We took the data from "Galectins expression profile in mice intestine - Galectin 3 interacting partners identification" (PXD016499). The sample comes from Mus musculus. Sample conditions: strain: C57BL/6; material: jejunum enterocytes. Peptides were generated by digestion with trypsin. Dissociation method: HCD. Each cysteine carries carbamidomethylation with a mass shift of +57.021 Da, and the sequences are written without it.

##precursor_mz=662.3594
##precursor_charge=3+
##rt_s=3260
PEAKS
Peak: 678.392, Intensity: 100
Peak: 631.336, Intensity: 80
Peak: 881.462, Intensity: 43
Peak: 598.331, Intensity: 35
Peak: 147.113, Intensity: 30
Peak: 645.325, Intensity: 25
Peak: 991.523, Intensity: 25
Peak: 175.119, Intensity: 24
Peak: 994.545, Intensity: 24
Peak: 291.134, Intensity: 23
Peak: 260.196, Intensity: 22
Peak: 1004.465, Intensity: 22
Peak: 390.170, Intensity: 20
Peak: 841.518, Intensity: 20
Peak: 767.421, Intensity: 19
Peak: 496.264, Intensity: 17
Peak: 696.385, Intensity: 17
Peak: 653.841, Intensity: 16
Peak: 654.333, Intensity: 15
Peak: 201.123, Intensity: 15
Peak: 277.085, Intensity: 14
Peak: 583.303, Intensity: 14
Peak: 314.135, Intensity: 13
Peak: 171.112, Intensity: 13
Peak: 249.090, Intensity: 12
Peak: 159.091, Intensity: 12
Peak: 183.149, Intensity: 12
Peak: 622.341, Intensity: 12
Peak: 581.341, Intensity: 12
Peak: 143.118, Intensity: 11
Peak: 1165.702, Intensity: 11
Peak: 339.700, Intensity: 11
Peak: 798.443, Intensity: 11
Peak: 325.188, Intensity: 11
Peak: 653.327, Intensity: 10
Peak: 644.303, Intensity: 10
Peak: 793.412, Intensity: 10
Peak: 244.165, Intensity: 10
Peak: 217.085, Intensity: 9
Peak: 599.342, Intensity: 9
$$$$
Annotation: 143.118 [a2+], 147.113 [y1+], 171.112 [b2+], 201.123 [SI internal], 314.135 [PTD internal], 325.188 [NLP internal], 339.700 [y6++], 496.264 [y9++], 581.341 [y5+], 583.303 [b5+], 654.333 [b12++], 678.392 [y6+], 696.385 [b6+], 767.421 [b7+], 793.412 [y7+], 881.462 [b8+], 991.523 [y9+], 994.545 [b9+]
Peptide call: AVFHQLANLPTDPPSIHK
Assignment confidence: very high, 98%
Formula: C91H141N25O25
Mass error: +1.7 ppm
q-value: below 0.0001
From protein: Protein HID1 (Hid1, Q8R1F6)
Precursor neutral mass: 1984.056 Da